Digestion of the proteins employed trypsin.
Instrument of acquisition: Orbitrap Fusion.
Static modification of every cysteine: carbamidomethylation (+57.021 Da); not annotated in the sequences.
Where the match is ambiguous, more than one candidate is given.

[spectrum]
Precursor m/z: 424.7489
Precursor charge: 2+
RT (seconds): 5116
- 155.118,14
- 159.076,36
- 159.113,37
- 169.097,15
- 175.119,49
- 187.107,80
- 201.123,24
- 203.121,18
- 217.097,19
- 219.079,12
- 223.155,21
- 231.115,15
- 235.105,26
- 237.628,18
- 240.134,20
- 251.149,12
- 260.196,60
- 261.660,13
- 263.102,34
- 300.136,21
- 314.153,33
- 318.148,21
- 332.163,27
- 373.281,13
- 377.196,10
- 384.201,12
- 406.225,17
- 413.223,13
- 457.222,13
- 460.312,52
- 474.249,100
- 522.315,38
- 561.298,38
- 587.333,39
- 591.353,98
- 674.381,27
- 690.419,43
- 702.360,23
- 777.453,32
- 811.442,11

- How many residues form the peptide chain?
  8 amino acid residues.

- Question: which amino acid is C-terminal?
  Lysine [K].

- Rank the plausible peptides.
  ASVMSILK
Confidence: 99%

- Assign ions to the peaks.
  y5 591.35, y2 260.20, y4 460.31, y6 690.42, b2 159.08, internal MSI-H2O 314.15, y7 777.45, internal MSI 332.16, internal SVM-H2O 300.14, internal SVM 318.15, b3-H2O 240.13, y3 373.28
Further peaks fit a co-eluting peptide: FDLPAMR, 2+, precursor 425.22. Ions: y1 175.12, b2 263.10, y3 377.20, y4 474.25, y5 587.33, y6 702.36